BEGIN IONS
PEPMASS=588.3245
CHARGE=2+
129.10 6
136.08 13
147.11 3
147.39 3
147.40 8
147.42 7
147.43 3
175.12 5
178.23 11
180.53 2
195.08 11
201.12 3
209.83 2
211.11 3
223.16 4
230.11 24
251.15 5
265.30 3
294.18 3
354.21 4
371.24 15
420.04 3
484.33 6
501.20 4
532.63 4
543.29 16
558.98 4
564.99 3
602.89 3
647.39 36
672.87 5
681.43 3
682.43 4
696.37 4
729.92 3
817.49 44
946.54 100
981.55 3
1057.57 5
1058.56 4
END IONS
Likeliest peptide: TQEGLYLPVR (confidence 99%)
Calculated monoisotopic mass: 1174.6346 Da | Mass error: -0.1 ppm | Matched intensity: 64%
Peak labels: 136.08 -> immonium Y, 175.12 -> y1, 230.11 -> b2, 354.21 -> y3-NH3, 371.24 -> y3, 484.33 -> y4, 647.39 -> y5, 817.49 -> y7, 946.54 -> y8, 1057.57 -> y9-NH3

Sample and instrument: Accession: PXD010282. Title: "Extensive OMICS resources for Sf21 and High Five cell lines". Organisms in this study: Spodoptera frugiperda and Trichoplusia ni. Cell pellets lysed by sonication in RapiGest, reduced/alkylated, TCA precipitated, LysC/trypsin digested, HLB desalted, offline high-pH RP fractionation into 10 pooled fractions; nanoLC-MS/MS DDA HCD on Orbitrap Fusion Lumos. Recorded for this sample: strain: High Five; material: cells; extract: tryptic peptides, high pH reversed-phase prefractionated; method: MaxQuant Andromeda peak list, HCD FTMS. The protease used was trypsin. Peaks come from MaxQuant's processed lists, in which most multiply charged fragments are given as 1+.